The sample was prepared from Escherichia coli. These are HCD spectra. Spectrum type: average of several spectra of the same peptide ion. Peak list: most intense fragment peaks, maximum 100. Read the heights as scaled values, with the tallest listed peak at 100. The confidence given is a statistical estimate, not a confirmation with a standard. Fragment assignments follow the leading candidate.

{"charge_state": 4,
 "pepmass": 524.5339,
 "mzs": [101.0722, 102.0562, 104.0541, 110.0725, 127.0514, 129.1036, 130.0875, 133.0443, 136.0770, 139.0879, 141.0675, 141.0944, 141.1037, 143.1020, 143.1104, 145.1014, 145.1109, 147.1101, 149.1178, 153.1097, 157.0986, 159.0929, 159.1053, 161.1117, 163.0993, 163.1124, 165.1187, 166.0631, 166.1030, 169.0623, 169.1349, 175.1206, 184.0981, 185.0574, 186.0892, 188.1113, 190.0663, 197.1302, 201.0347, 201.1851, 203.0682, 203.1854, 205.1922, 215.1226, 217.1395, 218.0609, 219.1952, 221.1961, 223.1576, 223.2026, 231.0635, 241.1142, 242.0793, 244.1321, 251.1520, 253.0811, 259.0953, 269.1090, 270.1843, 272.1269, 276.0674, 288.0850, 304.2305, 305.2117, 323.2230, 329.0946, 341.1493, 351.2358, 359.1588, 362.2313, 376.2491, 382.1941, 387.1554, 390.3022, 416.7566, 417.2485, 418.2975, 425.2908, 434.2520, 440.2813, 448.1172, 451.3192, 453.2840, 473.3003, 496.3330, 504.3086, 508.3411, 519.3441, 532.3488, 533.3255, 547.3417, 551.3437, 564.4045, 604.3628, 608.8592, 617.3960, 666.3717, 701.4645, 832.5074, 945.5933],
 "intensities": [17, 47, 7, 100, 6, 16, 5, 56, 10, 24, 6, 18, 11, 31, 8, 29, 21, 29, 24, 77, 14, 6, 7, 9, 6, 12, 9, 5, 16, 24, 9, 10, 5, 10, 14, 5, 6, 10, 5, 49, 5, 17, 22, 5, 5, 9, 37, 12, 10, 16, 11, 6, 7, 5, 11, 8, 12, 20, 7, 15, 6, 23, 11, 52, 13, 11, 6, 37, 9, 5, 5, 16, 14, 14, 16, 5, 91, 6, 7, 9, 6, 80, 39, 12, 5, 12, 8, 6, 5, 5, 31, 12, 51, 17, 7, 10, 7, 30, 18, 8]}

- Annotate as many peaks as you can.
  451.3192 (y1 +K[iTRAQ8plex]) | 564.4045 (y2 +L) | 701.4645 (y3 +H) | 351.2358 (y3^2) | 832.5074 (y4 +M) | 416.7566 (y4^2) | 945.5933 (y5 +I) | 473.3003 (y5^2) | 551.3437 (y7^2 +GV) | 608.8592 (y8^2 +D) | 666.3717 (y9^2 +D) | 418.2975 (b1 +[iTRAQ8plex]-I) | 547.3417 (b2 +E) | 604.3628 (b3 +G) | 390.3022 (a1) | 519.3441 (a2) | 270.1843 (int. GVI) | 272.1269 (int. DGV) | 288.0850 (int. DDG) | 382.1941 (int. IMH) | 387.1554 (int. DDGV) | 448.1172 (int. GC[Carbamidomethyl]DD) | 102.0562 (imm E) | 104.0541 (imm M) | 110.0725 (imm H) | 133.0443 (imm C(cam)) | 305.2117 (cleaved tag)

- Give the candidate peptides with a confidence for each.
  [iTRAQ8plex]-IEGC[Carbamidomethyl]DDGVIMHLK[iTRAQ8plex]
ID confidence: secure
Other contenders: none

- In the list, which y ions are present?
  y1, y2, y3, y4, y5, y7, y8 and y9.

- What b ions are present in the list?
  b1, b2 and b3.